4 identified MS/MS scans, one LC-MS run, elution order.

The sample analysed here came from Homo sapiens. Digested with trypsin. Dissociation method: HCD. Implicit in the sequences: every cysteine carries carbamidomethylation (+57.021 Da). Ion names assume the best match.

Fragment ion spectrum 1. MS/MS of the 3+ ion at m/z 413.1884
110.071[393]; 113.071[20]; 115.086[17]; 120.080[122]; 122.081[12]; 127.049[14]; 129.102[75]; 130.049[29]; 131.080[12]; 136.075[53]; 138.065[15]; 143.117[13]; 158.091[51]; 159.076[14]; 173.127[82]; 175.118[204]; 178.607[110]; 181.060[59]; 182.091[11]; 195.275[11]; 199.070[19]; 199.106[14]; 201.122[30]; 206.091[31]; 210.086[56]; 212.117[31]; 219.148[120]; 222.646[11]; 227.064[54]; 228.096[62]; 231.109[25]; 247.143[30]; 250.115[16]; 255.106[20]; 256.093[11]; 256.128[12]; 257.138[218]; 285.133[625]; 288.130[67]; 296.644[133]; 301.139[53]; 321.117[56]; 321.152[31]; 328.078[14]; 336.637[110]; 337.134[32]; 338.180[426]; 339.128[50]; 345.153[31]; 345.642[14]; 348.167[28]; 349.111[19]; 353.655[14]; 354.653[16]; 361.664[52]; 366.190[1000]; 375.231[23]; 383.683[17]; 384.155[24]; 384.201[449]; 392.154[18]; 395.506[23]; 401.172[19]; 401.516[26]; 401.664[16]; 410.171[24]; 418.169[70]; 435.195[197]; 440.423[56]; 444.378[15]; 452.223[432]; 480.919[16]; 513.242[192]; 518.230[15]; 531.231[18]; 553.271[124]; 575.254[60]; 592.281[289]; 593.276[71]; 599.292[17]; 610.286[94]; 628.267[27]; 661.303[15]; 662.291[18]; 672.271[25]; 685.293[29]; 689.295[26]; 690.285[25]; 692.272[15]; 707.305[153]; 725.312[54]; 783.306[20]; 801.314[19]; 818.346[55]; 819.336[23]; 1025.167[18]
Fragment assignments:
110.071	imm. H
120.080	imm. F
131.080	int(GT-CO)
136.075	imm. Y
158.091	y(1)-NH3
159.076	int(GT)
175.118	y(1)
219.148	int(FV-CO)
247.143	int(FV)
257.138	a(2)
285.133	b(2)
296.644	y(5)-H2O++
321.152	y(2)-NH3
338.180	y(2)
354.653	y(6)-NH3++
366.190	b(3)-H2O
384.201	b(3)
435.195	y(3)-NH3
452.223	y(3)
513.242	b(4)
553.271	y(4)
592.281	y(5)-H2O
610.286	y(5)
628.267	b(5)
685.293	b(6)
707.305	y(6)-H2O
725.312	y(6)
Shortlist:
  HFVEN(+0.98)GTNYR (99%)
Calculated mass: 1236.5524 Da | Precursor neutral mass: 1236.543 Da | Residues the ladder does not order: H1-F2

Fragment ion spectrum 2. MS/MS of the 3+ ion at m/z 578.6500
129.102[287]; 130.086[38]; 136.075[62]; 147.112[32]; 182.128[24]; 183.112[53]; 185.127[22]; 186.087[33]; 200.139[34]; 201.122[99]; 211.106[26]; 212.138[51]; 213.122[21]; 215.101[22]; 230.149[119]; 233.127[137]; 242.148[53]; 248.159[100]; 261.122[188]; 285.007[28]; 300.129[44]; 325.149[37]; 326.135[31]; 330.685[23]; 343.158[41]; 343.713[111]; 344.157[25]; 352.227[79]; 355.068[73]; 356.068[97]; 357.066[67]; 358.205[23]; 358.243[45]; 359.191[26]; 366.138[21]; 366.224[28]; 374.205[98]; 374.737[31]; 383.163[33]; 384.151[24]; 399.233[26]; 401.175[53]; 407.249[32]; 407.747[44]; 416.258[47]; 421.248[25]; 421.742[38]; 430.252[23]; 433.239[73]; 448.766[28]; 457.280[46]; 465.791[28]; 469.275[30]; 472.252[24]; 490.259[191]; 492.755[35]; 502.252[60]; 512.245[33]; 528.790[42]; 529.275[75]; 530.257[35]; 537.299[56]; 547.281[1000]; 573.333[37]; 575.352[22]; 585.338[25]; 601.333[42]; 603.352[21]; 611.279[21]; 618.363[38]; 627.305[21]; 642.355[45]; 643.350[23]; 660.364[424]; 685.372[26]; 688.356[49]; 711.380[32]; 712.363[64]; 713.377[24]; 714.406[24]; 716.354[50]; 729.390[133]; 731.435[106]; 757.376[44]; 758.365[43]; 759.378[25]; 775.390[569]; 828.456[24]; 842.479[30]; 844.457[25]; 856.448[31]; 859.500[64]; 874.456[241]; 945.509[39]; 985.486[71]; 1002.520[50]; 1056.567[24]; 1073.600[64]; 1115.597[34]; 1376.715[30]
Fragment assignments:
129.102	y(1)-H2O
130.086	y(1)-NH3
136.075	imm. Y
147.112	y(1)
186.087	int(GQ)
212.138	b(2)-H2O
213.122	b(2)-NH3
215.101	int(VD)
230.149	b(2)
233.127	int(PY-CO)
242.148	int(IQ)
248.159	y(2)
261.122	int(PY)
300.129	int(GGGQ)
330.685	y(7)++
343.158	int(QVD)
344.157	int(GGQT)
358.205	y(3)-H2O
358.243	b(3)
359.191	y(3)-NH3
366.224	b(6)++
374.205	int(PYI)
421.248	b(7)-H2O++
421.742	b(7)-NH3++
430.252	b(7)++
433.239	y(4)
472.252	y(5)-H2O
490.259	y(5)
492.755	y(10)-H2O++
528.790	b(9)-NH3++
529.275	y(6)-H2O
530.257	y(6)-NH3
537.299	b(9)++
547.281	y(6)
601.333	b(5)-NH3
618.363	b(5)
642.355	y(7)-H2O
660.364	y(7)
688.356	y(13)++
716.354	int(PYIQVD)
731.435	b(6)
757.376	y(8)-H2O
758.365	y(8)-NH3
775.390	y(8)
842.479	b(7)-NH3
856.448	y(9)-H2O
859.500	b(7)
874.456	y(9)
985.486	y(10)-NH3
1002.520	y(10)
1056.567	b(9)-NH3
1073.600	b(9)
1115.597	y(11)
Shortlist:
  KTKPYIQVDIGGGQTK at M+1 (90%)
Calculated mass: 1731.9519 Da | Precursor neutral mass: 1732.928 Da (M+1 peak) | Residues the ladder does not order: K1-T2, P4-Y5, G13-Q14

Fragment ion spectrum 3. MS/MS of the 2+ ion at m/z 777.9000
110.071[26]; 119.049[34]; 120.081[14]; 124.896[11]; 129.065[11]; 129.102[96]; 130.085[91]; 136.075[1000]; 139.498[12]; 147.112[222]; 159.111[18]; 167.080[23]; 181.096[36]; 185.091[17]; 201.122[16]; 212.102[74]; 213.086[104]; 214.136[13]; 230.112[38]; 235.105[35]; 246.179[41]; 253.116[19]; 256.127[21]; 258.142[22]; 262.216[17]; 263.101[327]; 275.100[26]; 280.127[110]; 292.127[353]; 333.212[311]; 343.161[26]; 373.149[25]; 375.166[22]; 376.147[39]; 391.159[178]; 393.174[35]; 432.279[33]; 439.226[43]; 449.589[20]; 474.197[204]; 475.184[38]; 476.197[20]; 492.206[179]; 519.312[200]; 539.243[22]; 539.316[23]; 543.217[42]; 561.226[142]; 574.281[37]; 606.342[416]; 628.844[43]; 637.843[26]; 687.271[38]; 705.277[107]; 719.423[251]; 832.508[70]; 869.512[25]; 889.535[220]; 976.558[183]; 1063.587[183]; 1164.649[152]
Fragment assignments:
129.102	y(1)-H2O
130.085	y(1)-NH3
136.075	imm. Y
147.112	y(1)
201.122	int(IS)
212.102	int(QT-H2O)
230.112	int(QT)
235.105	a(2)
246.179	y(2)
258.142	int(SGL)
263.101	b(2)
292.127	int(YQ)
333.212	y(3)
373.149	b(3)-H2O
375.166	int(YQT-H2O)
391.159	b(3)
393.174	int(YQT)
432.279	y(4)
474.197	b(4)-H2O
475.184	b(4)-NH3
492.206	b(4)
519.312	y(5)
561.226	b(5)-H2O
606.342	y(6)
637.843	y(13)-H2O++
705.277	b(7)-H2O
719.423	y(7)
832.508	y(8)
889.535	y(9)
976.558	y(10)
1063.587	y(11)
1164.649	y(12)
Shortlist:
  (+42.01)-GYQTSSGLISSVSVK (99%)
Calculated mass: 1553.7937 Da | Precursor neutral mass: 1553.785 Da | Residues the ladder does not order: G1-Y2

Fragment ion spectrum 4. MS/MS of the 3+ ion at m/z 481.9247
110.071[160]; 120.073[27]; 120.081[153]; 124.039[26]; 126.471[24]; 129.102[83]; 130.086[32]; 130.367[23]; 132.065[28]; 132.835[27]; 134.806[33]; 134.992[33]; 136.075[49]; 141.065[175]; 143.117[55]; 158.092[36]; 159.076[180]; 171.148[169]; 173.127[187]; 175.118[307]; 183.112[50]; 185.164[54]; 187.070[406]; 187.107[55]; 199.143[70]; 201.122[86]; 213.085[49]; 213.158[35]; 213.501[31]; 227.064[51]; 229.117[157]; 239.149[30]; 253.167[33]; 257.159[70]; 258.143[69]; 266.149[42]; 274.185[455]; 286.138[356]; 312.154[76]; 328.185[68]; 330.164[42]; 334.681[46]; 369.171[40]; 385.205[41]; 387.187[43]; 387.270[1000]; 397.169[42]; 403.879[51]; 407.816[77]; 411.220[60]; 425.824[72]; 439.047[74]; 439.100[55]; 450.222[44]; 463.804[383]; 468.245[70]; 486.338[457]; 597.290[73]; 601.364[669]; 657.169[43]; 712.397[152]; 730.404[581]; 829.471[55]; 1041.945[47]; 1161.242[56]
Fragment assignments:
158.092	y(1)-NH3
159.076	a(2)
171.148	int(VV-CO)
173.127	int(TV-CO)
175.118	y(1)
183.112	int(TV-H2O)
185.164	int(VI-CO)
187.070	b(2)
199.143	int(VV)
201.122	int(TV)
213.158	int(VI)
229.117	int(EV)
257.159	y(2)-NH3
258.143	a(3)
274.185	y(2)
286.138	b(3)
312.154	int(VET-H2O)
328.185	int(EVV)
330.164	int(VET)
385.205	b(4)
387.270	y(3)
486.338	y(4)
597.290	b(6)-H2O
601.364	y(5)
712.397	y(6)-H2O
730.404	y(6)
829.471	y(7)
Shortlist:
  GEVVETVEDVIVR (99%)
Calculated mass: 1442.7617 Da | Precursor neutral mass: 1442.752 Da | Residues the ladder does not order: G1-E2, E5-T6